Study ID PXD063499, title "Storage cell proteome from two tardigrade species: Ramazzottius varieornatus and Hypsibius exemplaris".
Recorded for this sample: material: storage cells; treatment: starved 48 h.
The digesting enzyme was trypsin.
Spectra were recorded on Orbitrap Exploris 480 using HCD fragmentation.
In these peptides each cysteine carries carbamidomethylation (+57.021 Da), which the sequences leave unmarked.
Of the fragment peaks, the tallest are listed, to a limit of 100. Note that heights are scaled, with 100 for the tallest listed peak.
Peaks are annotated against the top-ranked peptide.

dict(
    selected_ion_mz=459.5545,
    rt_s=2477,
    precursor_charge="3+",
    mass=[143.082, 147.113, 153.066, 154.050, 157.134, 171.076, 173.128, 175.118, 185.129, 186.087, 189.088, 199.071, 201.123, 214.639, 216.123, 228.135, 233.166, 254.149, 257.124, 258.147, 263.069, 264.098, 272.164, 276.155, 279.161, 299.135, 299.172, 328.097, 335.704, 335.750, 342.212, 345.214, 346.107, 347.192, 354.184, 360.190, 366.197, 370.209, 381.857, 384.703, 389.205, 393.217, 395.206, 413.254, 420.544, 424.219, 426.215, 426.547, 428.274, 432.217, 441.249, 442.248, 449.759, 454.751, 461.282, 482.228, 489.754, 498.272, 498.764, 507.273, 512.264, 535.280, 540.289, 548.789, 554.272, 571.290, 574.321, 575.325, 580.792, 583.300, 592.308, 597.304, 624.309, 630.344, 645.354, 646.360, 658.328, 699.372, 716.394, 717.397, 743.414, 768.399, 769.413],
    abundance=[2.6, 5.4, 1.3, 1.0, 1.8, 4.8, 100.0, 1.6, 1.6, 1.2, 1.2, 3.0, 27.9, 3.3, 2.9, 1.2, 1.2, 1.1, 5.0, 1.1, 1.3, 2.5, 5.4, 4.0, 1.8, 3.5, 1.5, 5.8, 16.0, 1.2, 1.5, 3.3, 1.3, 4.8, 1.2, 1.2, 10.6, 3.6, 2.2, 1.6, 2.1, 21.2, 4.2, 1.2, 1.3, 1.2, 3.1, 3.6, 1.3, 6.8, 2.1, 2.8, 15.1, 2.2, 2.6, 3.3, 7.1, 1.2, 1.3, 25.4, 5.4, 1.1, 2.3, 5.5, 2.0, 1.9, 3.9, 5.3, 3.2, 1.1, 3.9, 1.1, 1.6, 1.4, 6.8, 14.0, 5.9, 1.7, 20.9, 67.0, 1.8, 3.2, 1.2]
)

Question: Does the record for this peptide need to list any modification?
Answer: Yes, list oxidation on M3.

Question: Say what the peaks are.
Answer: y1 +R (175.118), y3 +RP (428.274), y3++ (214.639), y4++ +E (279.161), y5++ +I (335.704), y6++ +D (393.217), y7++ +I (449.759), y8++ +D (507.273), y9++ +M[Oxidation] (580.792), y10++ +S (624.309), y4-NH3 (540.289), y6-NH3 (768.399), y6-NH3++ (384.703), y7-NH3++ (441.249), y8-H2O++ (498.272), y8-NH3++ (498.764), y9-CH4SO++ (548.789), y10-CH4SO++ (592.308), b2-H2O (199.071), b3-H2O (346.107), a2 (189.088)

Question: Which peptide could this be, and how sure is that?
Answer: ESM[Oxidation]DIDIERPR
Estimated probability: 0.99
Other candidates: none found
Likely interfering peptide: SLAANLAEK/2 at m/z 458.76, with y1 (147.113), b2 (201.123), y2 (276.155), y3 (347.192), y5 (574.321), y6 (645.354), y7 (716.394)